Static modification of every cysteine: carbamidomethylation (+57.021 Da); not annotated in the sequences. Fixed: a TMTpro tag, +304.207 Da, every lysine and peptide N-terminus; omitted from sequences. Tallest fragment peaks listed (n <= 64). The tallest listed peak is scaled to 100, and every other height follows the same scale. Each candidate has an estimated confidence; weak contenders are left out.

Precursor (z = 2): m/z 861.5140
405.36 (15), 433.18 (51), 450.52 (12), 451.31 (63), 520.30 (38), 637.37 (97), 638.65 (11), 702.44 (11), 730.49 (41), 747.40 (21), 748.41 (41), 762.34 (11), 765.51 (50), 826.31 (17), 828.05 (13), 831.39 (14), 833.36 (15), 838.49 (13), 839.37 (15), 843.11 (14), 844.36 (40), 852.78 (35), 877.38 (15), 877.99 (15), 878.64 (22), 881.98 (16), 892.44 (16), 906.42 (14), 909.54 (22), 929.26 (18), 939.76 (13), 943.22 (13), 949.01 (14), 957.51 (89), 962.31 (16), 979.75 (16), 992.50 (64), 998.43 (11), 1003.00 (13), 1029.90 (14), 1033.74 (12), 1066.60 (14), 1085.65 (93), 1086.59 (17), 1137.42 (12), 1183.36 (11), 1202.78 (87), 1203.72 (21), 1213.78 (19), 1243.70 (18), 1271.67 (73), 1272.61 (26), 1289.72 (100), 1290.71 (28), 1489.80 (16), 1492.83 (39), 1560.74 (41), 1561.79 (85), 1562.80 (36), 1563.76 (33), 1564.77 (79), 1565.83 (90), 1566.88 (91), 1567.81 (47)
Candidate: QSPINIQWK
Confidence in the match: 99%
Other possibilities: nothing close
Modifications: only the fixed ones
Formula: C67[13C]14H130N16[15N]4O20
Explained intensity: 54%
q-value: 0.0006
Protein match: Carbonic anhydrase 5A, mitochondrial (Ca5a, P23589)
Position in protein: 58-66
Taxon: Mus musculus
Precursor neutral mass: 1721.013 Da
Peak assignments:
y1: 451.31
y2: 637.37
y3: 765.51
y4: 878.64
y5: 992.50
y7: 1202.78
y8: 1289.72
b1: 433.18
b2: 520.30
b4: 730.49
b5: 844.36
b6: 957.51
b7: 1085.65
b8: 1271.67
y3-18: 747.40
y3-17: 748.41
a1: 405.36
a4: 702.44
a8: 1243.70
p-18^2+: 852.78
b7 isotope: 1086.59
y7 isotope: 1203.72
b8 isotope: 1272.61
y8 isotope: 1290.71

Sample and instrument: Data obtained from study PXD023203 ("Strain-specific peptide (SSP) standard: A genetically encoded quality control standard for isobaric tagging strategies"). Taxonomy: Mus musculus. Sample details: material: liver; mixed channels: liver from 8 mouse strains (129S1/SvImJ, A/J, C57BL/6J, CAST/EiJ, NOD/ShiLtJ, NZO/HlLtJ, PWK/PhJ, WSB/EiJ). Proteins were cut into peptides with trypsin. Instrument = Orbitrap Eclipse; fragmentation = CID. Low-resolution MS/MS; allow 0.5 m/z on fragment masses.